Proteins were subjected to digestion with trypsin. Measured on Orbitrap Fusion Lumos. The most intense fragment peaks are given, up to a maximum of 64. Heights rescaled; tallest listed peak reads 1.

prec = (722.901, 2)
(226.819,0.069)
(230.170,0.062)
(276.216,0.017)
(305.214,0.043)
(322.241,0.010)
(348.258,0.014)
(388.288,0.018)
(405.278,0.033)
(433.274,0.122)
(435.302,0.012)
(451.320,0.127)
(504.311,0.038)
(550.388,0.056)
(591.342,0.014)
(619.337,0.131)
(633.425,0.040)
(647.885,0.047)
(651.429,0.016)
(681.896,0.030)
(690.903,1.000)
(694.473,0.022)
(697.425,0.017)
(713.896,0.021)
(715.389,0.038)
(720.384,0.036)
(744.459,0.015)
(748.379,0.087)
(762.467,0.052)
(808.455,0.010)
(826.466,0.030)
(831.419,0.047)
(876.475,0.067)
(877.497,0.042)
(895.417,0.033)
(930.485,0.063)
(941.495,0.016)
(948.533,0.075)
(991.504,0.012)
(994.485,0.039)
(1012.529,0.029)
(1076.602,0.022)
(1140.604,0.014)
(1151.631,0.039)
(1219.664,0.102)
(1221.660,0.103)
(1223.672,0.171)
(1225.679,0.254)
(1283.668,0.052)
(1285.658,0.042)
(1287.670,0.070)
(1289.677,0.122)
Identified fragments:
mz,ion
451.32,y1 +K(tmtpro)
550.39,y2 +V
697.43,y3 +M(ox)
826.47,y4 +E
941.50,y5 +D
1012.53,y6 +A
433.27,b1 +(tmtpro)-Q
504.31,b2 +A
619.34,b3 +D
748.38,b4 +E
895.42,b5 +M(ox)
994.49,b6 +V
633.43,y3-CH4SO
762.47,y4-CH4SO
808.46,y4-H2O
877.50,y5-CH4SO
948.53,y6-CH4SO
831.42,b5-CH4SO
930.49,b6-CH4SO
405.28,a1
591.34,a3
720.38,a4
690.90,precursor-CH4SO^2+
713.90,precursor-H2O^2+
305.21,tag ion
Leading candidate: (tmtpro)-QADEM(ox)VK(tmtpro)
Estimated probability: 99%
Mods: a TMTpro tag on the N-terminus, oxidation on M5 and a TMTpro tag on K7
Elemental formula: C49[13C]14H107N11[15N]4O20S
Share of listed intensity explained: 60%
Backbone bonds with an ion: 6 of 6
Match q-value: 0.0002
Neutral mass: 1443.787 Da